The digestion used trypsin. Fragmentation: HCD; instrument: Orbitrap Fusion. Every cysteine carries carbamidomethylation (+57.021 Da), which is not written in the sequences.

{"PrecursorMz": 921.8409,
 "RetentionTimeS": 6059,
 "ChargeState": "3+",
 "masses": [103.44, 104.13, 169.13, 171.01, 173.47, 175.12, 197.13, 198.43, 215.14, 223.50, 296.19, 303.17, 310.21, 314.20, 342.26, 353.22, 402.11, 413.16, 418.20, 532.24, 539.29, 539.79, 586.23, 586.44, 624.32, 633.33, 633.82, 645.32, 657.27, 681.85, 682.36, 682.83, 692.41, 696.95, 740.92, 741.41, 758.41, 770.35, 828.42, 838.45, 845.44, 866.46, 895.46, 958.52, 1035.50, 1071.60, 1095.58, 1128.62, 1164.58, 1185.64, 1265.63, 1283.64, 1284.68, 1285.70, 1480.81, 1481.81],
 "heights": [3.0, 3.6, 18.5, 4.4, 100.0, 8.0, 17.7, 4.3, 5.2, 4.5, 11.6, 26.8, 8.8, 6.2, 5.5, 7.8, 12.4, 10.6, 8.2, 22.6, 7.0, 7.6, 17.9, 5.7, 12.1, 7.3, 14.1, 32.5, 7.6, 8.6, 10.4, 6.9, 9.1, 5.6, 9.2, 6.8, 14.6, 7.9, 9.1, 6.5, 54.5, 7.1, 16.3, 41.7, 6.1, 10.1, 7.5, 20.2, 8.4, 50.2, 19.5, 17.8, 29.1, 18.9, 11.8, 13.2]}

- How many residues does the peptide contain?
  Its length is 27 residues.

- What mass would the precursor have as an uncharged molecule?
  Multiplying (m/z − 1.00728) by 3 gives a neutral mass of 2762.501 Da.

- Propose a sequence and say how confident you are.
  IPVPWVSGTSASTPVVGGILSLINDQR
How sure: confident, 99%

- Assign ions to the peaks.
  {"175.12": "y1", "303.17": "y2", "418.20": "y3", "532.24": "y4", "645.32": "y5", "758.41": "y6", "845.44": "y7", "958.52": "y8", "1071.60": "y9", "1128.62": "y10", "1185.64": "y11", "1480.81": "y14", "740.92": "y14^2", "310.21": "b3", "692.41": "b6", "1095.58": "b11", "1283.64": "b13", "828.42": "y7-NH3", "1164.58": "b12-H2O", "1265.63": "b13-H2O", "169.13": "int PV-CO", "197.13": "int PV", "296.19": "int PVV", "314.20": "int ILS", "353.22": "int PVVG", "1481.81": "y14 M+1"}

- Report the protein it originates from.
  Tripeptidyl-peptidase 1 (H4Q32_011152, A0ABQ8LUW3), residues 427 to 453; the same sequence is also encoded elsewhere (other genes: 1).

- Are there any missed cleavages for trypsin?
  It has none.